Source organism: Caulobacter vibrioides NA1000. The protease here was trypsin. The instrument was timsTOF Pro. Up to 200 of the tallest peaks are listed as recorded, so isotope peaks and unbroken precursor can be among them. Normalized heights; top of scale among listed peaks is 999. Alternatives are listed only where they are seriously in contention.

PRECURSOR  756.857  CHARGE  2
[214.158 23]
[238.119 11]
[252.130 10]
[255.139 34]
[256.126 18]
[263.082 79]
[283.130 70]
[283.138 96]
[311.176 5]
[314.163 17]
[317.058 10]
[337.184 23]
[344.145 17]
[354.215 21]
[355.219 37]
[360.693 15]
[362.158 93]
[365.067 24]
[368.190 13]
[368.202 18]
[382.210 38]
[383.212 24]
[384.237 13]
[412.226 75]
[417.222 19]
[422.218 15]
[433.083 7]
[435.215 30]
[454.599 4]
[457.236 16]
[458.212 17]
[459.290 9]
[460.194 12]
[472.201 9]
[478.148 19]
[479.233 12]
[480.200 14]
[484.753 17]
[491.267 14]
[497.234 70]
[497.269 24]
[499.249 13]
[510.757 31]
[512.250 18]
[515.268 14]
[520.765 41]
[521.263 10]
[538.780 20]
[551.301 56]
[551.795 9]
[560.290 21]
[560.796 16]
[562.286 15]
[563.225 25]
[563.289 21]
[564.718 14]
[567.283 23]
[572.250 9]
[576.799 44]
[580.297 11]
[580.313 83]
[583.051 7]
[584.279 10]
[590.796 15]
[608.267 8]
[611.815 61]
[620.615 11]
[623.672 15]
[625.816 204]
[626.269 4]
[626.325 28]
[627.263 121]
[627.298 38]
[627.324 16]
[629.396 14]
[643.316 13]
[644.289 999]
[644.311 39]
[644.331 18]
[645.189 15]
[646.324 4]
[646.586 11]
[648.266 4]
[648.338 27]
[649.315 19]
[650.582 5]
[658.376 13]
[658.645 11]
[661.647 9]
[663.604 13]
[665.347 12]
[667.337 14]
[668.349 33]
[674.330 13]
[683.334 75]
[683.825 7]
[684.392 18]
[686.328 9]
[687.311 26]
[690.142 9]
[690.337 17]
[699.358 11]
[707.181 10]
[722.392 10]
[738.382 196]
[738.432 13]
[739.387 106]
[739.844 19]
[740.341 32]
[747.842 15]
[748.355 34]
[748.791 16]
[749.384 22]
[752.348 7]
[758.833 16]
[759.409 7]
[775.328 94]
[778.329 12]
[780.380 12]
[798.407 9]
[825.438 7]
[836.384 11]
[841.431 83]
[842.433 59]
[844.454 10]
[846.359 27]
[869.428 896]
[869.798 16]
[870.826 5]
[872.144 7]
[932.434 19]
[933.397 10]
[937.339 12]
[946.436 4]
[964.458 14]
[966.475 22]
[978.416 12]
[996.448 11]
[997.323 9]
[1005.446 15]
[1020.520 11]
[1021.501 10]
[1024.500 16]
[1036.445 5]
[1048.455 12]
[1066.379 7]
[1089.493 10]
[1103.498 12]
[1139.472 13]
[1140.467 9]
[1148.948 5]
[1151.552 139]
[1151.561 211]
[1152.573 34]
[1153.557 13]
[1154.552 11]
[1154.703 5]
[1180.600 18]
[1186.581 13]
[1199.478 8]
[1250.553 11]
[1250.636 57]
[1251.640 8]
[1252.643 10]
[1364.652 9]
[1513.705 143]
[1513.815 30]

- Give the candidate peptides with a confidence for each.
  RPGTPASAMPGQVDE
Estimated probability: 99%

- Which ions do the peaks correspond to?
  internal PGT-H2O: 238.119
internal PGT: 256.126
y2: 263.082
internal PGQ: 283.138
b3: 311.176
y3-H2O: 344.145
b8-H2O²⁺: 360.693
y3: 362.158
b4: 412.226
b9²⁺: 435.215
y4-H2O: 472.201
b5-H2O: 491.267
internal PGQVD: 497.234
b11²⁺: 512.250
b6-NH3: 563.289
b12-H2O²⁺: 567.283
b6: 580.313
b13²⁺: 625.816
y6-H2O: 626.269
y6-NH3: 627.263
y6: 644.289
b7: 667.337
b14-H2O²⁺: 674.330
b14²⁺: 683.334
b8: 738.382
b8 iso1: 739.387
precursor-H2O²⁺: 747.842
precursor-NH3²⁺: 748.355
y7: 775.328
a9: 841.431
a9 iso1: 842.433
y8: 846.359
b9: 869.428
y9: 933.397
b10: 966.475
b12: 1151.561
b12 iso1: 1152.573
b13: 1250.636
b13 iso1: 1251.640
b13 iso2: 1252.643

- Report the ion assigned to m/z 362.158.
  m/z 362.158, ion y3, the last 3 residues (VDE), charge 1+.